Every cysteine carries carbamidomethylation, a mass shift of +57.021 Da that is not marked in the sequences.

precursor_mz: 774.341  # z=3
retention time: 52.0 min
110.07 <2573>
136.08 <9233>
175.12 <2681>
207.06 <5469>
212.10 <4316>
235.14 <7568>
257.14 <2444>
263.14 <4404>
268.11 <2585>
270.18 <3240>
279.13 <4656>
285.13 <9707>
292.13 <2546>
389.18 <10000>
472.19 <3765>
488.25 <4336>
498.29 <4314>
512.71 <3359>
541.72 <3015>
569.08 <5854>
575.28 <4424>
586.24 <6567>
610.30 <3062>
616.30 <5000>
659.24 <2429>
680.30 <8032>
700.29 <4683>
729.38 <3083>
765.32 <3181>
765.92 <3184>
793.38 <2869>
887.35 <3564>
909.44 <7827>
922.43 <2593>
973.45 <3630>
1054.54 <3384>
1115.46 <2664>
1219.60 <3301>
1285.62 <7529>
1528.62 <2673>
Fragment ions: 175.12 is y1 +R, 680.30 is y5, 793.38 is y6 +I, 922.43 is y7 +E, 285.13 is b2 +FH, 472.19 is b8^2, 586.24 is b10^2 +ID, 700.29 is b12^2 +LD, 1528.62 is b13 +E, 616.30 is y5-CH4SO, 729.38 is y6-CH4SO, 973.45 is y8-CH4SO, 257.14 is a2, 110.07 is immonium H
Peptide: FHFGDHSDIDLDEITQEM(+15.99)R
Certainty: 90%
Chemical formula: C99H145N27O36S
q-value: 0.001
Precursor neutral mass: 2320.001 Da
Stretches of unproven order: F1-H2, F3-D8, I9-D10, L11-D12, T15-M18

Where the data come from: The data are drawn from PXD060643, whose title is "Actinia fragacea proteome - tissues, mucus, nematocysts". Species of origin: Actinia fragacea. Proteolytic enzyme: trypsin. The instrument used was Q Exactive HF.